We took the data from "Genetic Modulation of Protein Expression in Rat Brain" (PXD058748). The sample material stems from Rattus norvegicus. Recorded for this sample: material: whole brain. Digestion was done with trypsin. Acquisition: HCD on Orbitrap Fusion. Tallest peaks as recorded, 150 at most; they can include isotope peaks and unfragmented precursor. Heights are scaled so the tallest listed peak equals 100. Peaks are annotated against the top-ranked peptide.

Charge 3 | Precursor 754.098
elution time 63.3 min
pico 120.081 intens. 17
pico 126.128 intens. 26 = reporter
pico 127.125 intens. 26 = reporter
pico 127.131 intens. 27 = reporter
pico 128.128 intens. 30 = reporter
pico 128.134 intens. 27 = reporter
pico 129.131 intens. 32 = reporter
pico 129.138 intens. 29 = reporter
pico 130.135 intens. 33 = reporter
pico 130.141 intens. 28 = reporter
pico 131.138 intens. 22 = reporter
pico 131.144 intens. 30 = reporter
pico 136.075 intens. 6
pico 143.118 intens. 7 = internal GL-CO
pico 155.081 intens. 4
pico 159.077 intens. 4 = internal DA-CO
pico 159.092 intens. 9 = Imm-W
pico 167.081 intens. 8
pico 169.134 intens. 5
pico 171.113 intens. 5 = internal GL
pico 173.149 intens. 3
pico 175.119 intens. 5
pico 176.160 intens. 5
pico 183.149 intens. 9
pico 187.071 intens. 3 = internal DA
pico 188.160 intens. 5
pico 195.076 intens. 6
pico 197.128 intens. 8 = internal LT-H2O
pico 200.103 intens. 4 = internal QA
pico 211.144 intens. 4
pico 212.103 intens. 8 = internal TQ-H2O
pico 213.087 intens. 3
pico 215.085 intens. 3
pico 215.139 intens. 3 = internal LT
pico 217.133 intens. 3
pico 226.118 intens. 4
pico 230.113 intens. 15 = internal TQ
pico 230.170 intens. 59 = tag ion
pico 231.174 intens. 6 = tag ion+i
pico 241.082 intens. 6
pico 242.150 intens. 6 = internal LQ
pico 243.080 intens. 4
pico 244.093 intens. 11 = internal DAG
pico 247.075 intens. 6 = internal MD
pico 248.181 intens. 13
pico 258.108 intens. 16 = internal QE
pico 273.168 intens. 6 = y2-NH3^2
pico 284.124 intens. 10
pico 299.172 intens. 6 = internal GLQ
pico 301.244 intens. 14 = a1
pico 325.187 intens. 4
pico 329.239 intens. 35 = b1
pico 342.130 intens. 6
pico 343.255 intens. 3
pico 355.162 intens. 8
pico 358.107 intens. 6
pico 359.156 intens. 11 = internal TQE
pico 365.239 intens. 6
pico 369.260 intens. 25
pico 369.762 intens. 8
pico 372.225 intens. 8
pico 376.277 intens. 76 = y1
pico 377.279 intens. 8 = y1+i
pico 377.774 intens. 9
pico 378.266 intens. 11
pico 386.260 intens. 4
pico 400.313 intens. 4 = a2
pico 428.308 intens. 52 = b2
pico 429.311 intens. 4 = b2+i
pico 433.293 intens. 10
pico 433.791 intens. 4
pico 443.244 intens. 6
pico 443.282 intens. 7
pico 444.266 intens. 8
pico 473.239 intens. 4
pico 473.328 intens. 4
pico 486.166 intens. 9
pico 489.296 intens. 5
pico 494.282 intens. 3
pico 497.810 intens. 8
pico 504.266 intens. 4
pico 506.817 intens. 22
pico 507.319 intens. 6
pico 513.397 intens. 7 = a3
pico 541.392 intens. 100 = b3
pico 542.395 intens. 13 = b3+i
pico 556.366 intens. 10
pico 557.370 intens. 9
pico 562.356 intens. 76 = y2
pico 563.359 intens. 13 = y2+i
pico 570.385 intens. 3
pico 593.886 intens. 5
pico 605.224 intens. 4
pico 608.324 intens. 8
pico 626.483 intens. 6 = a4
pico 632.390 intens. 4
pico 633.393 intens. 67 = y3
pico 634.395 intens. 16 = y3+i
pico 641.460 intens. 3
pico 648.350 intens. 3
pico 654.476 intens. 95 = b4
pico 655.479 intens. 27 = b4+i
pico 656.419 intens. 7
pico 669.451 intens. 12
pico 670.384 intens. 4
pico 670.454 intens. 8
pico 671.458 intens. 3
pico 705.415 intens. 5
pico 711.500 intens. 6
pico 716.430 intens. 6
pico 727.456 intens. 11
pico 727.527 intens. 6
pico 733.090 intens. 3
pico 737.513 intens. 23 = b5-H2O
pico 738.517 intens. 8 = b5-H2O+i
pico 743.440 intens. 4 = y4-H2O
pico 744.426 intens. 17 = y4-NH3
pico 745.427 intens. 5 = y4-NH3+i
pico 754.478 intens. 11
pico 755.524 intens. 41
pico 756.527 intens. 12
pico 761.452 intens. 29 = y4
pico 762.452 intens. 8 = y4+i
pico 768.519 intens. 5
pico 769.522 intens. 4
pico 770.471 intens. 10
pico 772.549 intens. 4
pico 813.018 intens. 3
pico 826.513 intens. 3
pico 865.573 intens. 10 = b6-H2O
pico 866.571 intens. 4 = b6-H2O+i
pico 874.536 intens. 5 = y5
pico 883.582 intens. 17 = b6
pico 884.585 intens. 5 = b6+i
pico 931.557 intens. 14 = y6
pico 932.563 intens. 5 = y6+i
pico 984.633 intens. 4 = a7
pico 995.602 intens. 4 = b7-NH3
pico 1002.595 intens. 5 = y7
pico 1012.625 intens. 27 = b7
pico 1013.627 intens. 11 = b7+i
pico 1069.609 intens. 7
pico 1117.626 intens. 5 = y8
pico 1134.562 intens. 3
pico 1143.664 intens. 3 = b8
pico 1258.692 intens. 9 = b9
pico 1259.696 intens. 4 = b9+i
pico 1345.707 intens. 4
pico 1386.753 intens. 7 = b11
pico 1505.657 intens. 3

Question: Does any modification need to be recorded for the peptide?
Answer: Yes. What should be reported: a TMT 6/10/11-plex tag on the N-terminus and a TMT 6/10/11-plex tag on K16.

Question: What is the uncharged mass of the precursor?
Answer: It is 2259.272 Da, since (m/z − 1.00728) × 3 gives that value.

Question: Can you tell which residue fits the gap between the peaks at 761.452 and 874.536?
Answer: The spacing comes out at 113.084. That corresponds to leucine or isoleucine (L/I), residue mass 113.084.

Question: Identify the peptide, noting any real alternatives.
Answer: [+229.1629]-VVLLTQEMDAGLQAWK[+229.1629] (near certain)

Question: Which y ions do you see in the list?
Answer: y1, y2, y3, y4, y5, y6, y7 and y8.

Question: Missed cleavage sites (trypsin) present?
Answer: Missed sites: 0.

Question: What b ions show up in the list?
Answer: b1, b2, b3, b4, b6, b7, b8, b9 and b11.